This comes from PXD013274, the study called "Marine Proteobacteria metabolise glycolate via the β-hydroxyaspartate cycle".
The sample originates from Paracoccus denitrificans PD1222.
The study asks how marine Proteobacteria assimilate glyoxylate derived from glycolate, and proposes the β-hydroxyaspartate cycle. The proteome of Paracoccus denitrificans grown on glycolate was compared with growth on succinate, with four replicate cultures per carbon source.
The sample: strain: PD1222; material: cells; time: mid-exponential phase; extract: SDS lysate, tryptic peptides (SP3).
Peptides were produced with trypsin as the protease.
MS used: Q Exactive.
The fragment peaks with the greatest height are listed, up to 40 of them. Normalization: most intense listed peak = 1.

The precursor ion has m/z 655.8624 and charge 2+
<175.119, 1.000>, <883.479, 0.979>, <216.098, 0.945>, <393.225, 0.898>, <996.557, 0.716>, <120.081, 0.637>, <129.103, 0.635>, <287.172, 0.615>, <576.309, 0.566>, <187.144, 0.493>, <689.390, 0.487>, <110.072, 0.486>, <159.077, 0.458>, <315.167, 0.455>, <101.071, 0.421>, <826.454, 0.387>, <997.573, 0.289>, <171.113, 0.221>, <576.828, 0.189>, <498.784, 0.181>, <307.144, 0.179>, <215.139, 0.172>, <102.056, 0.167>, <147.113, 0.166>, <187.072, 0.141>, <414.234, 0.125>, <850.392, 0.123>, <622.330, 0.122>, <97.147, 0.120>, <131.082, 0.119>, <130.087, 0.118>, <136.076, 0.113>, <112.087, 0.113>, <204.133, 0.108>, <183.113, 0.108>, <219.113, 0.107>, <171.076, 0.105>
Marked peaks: {"101.071": "immonium Q", "110.072": "immonium H", "112.087": "immonium R-NH3", "131.082": "a2", "159.077": "b2", "171.113": "internal LG", "175.119": "y1", "187.144": "internal LT-CO", "215.139": "internal LT", "216.098": "b3", "287.172": "a4", "315.167": "b4", "414.234": "internal LTQA", "498.784": "y9^2+", "576.309": "y5", "576.828": "y11^2+", "622.330": "b7", "689.390": "y6", "826.454": "y7", "883.479": "y8", "996.557": "y9"}
Assignment: SAGVLGHLTQATR
Certainty: almost certain, 99%
Close rivals: nothing close
PTMs: none | Chemical formula: C55H95N19O18 | Protein: Ubiquinone biosynthesis hydroxylase, UbiH/UbiF/VisC/COQ6 family (Pden_3942, A1B914) | Location: 262-274 | Stretches of unproven order: S1-A2, T9-T12